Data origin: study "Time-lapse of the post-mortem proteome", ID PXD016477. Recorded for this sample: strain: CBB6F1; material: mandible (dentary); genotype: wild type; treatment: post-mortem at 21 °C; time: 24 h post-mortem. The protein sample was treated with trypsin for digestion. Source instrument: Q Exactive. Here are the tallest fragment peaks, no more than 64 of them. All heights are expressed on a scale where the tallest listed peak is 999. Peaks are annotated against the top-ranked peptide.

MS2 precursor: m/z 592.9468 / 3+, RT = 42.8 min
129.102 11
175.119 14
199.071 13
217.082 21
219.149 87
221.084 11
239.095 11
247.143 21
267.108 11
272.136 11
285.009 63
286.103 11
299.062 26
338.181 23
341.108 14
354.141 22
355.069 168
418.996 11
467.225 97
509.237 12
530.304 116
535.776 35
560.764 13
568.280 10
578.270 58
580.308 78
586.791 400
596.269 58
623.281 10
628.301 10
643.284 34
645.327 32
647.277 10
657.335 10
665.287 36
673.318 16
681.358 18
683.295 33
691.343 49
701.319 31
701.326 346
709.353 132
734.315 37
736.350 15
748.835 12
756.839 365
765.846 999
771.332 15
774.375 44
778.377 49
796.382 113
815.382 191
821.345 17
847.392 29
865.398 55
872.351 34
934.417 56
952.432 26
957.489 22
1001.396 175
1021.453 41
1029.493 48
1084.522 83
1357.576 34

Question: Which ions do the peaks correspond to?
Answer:
m/z 175.119: y1 +R
m/z 530.304: y4 +QIN
m/z 645.327: y5 +D
m/z 774.375: y6 +E
m/z 586.791: y10^2+
m/z 701.326: y13^2+ +GGD
m/z 765.846: y14^2+ +E
m/z 815.382: y15^2+ +V
m/z 247.143: b2 +FV
m/z 272.136: y2-17
m/z 628.301: y5-17
m/z 756.839: y14-18^2+
m/z 1357.576: b13-18
m/z 219.149: a2

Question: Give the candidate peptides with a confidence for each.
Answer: FVEGGDAGNREDQINR (confidence 99%)

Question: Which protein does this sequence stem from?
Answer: Large ribosomal subunit protein uL30 (Rpl7, P14148), residues 249 to 264.

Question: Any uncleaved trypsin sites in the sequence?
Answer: Yes, 1; the enzyme did not cut after R10.